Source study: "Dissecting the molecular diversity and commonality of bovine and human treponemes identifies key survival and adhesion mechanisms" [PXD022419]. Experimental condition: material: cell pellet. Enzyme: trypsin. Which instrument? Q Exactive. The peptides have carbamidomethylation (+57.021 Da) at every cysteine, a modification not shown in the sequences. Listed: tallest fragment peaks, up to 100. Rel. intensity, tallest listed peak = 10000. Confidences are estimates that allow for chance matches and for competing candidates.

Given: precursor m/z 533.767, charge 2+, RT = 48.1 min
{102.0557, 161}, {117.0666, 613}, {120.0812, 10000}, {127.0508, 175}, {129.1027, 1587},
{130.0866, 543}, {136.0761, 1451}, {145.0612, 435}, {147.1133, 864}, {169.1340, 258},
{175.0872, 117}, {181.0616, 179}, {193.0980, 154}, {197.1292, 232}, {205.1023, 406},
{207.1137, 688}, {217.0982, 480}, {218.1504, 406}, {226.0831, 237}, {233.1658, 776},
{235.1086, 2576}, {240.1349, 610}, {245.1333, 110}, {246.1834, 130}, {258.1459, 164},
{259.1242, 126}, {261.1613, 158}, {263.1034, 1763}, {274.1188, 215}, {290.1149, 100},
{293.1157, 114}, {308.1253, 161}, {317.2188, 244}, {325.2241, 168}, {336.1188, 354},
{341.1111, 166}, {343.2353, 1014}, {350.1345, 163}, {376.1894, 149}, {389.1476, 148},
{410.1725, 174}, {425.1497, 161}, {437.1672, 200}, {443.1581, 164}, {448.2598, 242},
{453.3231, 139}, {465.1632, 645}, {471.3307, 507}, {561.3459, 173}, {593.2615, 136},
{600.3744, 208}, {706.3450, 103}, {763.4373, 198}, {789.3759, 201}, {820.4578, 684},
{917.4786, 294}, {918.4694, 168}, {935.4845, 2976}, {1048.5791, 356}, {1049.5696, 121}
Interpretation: ENDFLMVAK
Certainty: very high
Formula: C47H75N11O15S | Theoretical neutral mass: 1065.5165 Da | Bonds covered: 5 of 8 | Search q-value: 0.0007 | From protein: Uncharacterized protein (HMPREF9195_02002, A0AA87NQA1) | Order not fixed by the main ion series: E1-F4
Ion assignments: 147.11 [y1+] | 218.15 [y2+] | 317.22 [y3+] | 448.26 [y4+] | 561.35 [y5+] | 129.10 [y1-H2O+] | 130.09 [y1-NH3+] | 226.08 [b2-H2O+] | 341.11 [b3-H2O+] | 102.06 [a1+] | 376.19 [int. DFL] | 120.08 [imm(F)]